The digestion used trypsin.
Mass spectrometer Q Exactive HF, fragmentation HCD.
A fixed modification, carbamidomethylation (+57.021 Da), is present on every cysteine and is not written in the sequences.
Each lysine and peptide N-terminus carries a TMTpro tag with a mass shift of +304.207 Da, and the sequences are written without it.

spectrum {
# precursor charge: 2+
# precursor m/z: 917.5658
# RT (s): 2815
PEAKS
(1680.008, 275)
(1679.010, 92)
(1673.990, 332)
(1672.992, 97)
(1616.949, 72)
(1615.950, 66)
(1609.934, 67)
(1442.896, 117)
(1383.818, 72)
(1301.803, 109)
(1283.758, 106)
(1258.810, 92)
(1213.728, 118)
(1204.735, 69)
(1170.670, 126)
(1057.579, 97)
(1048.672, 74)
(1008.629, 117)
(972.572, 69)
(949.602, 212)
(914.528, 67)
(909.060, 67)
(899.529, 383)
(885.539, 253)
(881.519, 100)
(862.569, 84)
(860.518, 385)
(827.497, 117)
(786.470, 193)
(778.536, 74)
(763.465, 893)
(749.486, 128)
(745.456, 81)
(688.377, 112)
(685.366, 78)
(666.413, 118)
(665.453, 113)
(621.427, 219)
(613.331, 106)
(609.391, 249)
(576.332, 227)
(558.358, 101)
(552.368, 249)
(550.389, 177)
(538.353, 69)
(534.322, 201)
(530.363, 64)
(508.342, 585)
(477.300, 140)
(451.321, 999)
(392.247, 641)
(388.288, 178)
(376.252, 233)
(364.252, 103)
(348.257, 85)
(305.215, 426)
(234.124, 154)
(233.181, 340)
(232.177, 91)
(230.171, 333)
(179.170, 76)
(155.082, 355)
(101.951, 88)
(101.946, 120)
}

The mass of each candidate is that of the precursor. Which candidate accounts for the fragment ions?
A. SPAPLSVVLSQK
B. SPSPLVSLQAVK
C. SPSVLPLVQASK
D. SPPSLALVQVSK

Answer: B

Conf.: 0.90
Assignments:
- 305.215: whole tag
- 364.252: a1
- 392.247: b1
- 451.321: y1
- 550.389: y2
- 576.332: b3
- 621.427: y3
- 749.486: y4
- 786.470: b5
- 862.569: y5
- 885.539: b6
- 909.060: parent-NH3^2
- 949.602: y6
- 972.572: b7
- 1048.672: y7
- 1258.810: y9
- 1383.818: b11
- 1442.896: y11